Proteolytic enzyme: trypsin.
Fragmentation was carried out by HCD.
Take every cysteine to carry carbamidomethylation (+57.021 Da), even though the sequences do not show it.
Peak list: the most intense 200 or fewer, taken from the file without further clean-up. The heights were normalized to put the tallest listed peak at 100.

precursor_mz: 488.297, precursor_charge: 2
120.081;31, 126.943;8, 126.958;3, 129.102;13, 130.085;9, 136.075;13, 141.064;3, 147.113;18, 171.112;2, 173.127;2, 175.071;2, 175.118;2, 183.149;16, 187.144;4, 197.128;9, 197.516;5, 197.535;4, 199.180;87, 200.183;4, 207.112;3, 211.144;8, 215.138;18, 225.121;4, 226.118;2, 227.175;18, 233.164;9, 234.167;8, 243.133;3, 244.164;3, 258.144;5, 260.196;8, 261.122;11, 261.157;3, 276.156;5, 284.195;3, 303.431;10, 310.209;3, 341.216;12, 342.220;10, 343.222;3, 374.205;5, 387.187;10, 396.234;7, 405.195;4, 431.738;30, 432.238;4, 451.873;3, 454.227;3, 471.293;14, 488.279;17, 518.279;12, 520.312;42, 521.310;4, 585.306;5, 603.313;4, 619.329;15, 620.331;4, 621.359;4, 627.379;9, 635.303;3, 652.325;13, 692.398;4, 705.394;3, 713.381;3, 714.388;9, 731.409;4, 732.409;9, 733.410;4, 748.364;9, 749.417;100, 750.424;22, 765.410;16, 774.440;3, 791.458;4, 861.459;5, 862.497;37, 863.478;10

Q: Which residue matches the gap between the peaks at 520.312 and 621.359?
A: Delta = 101.047; match: threonine (T) (residue mass 101.048).

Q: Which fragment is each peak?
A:
| m/z | ion |
|---|---|
| 147.113 | y1+ |
| 260.196 | y2+ |
| 520.312 | y4+ |
| 621.359 | y5+ |
| 692.398 | y6+ |
| 749.417 | y7+ |
| 862.497 | y8+ |
| 227.175 | b2+ |
| 284.195 | b3+ |
| 129.102 | y1-H2O+ |
| 130.085 | y1-NH3+ |
| 731.409 | y7-H2O+ |
| 199.180 | a2+ |
| 171.112 | int LG |
| 261.122 | int PY |
| 374.205 | int PYI |
| 136.075 | imm(Y) |
| 200.183 | a2+ iso1 |
| 750.424 | y7+ iso1 |

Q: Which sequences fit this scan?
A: ILGATPYIK, probability 99%